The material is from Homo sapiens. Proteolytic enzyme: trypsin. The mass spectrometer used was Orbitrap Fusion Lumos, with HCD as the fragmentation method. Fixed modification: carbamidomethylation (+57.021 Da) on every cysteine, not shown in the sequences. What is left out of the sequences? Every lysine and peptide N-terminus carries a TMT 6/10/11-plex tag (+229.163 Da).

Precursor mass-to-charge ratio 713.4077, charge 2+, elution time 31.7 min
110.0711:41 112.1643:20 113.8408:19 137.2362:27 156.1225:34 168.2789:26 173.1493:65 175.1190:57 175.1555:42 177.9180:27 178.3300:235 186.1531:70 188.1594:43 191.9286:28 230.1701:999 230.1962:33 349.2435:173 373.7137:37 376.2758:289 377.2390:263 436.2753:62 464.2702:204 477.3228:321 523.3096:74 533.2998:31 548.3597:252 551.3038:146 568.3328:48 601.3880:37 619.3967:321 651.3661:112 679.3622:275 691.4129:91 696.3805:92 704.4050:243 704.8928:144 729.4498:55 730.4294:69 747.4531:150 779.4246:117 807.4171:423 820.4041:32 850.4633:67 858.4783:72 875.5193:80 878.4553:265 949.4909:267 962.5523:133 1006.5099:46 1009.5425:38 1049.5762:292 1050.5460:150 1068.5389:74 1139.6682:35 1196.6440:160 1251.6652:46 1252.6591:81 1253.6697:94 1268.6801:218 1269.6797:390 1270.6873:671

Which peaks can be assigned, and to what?
230.1701 -> intact tag, 807.4171 -> b_5, 619.3967 -> y_4, 477.3228 -> y_2, 1049.5762 -> y_8, 376.2758 -> y_1, 679.3622 -> b_4, 949.4909 -> b_7, 878.4553 -> b_6, 377.2390 -> b_1, 548.3597 -> y_3, 704.4050 -> parent-H2O++, 464.2702 -> b_2, 349.2435 -> a_1, 747.4531 -> y_5, 1050.5460 -> b_8, 551.3038 -> b_3, 704.8928 -> parent-NH3++, 962.5523 -> y_7, 779.4246 -> a_5, 651.3661 -> a_4, 875.5193 -> y_6, 523.3096 -> a_3, 858.4783 -> y_6-NH3, 730.4294 -> y_5-NH3, 850.4633 -> a_6, 436.2753 -> a_2, 729.4498 -> y_5-H2O, 601.3880 -> y_4-H2O

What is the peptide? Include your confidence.
FSSQQAATK
Match confidence: firm

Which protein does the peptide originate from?
PC4 and SFRS1-interacting protein (PSIP1, O75475), residues 92 to 100.

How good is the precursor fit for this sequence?
Using the theoretical m/z of 713.4087, one obtains an error of -1.5 ppm.

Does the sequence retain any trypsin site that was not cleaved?
None.

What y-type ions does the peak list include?
y1, y2, y3, y4, y5, y6, y7 and y8.